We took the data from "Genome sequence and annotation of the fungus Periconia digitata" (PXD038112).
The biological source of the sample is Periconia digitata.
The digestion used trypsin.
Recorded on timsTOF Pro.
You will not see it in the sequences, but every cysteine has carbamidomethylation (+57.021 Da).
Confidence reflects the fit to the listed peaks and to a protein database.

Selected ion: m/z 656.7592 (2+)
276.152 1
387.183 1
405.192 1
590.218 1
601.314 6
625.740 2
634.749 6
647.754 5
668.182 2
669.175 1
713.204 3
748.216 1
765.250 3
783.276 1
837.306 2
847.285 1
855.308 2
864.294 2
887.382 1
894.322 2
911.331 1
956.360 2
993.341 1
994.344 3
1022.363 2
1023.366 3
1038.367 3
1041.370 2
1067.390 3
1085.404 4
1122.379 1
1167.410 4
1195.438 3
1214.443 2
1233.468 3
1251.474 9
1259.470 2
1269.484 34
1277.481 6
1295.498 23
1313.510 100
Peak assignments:
276.152: y2+
405.192: y3+
601.314: y5+
783.276: y6+
387.183: y3-H2O+
765.250: y6-H2O+
1067.390: y9-NH3+
1195.438: y10-H2O+
647.754: p-H2O++
Peptide matches:
* VEETAEPVEEK plus an iron(III) ion in place of three protons (+52.911 Da), site not determined [40%]
* anything else [60%]